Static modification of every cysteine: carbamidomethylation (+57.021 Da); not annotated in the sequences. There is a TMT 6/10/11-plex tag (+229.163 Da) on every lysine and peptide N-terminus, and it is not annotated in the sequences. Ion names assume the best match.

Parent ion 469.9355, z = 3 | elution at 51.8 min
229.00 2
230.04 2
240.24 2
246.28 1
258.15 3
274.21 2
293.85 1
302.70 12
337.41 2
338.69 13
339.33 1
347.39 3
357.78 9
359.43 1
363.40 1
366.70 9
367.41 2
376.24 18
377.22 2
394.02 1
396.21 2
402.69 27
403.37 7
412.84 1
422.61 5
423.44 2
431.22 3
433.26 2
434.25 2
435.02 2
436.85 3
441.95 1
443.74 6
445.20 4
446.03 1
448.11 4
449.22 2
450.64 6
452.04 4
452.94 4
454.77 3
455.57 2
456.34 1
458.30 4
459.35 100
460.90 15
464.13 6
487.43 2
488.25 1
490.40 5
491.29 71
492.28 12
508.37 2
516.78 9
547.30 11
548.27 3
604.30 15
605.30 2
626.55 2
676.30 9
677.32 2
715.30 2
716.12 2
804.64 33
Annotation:
- y1, 376.24
- y2, 491.29
- y3, 604.30
- y3^2+, 302.70
- y4^2+, 366.70
- b3, 547.30
- b4, 676.30
- b4^2+, 338.69
- b5^2+, 402.69
- b6^2+, 459.35
- b7^2+, 516.78
- y4-18^2+, 357.78
- y1 iso1, 377.22
- y2 iso1, 492.28
- b3 iso1, 548.27
- y3 iso1, 605.30
- b4 iso1, 677.32
ID: SMVEQLDK (confident)
Modified residues: only the fixed ones
Monoisotopic mass: 1406.7845 Da
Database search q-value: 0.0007
Observed mass: 1406.785 Da

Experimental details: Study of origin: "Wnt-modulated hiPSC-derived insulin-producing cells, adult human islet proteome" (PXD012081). The origin of the sample is Homo sapiens. The sample was digested using trypsin. MS2 spectra: CID, acquired on Orbitrap Fusion. Fragments were measured at unit resolution, so match them within 0.5 m/z.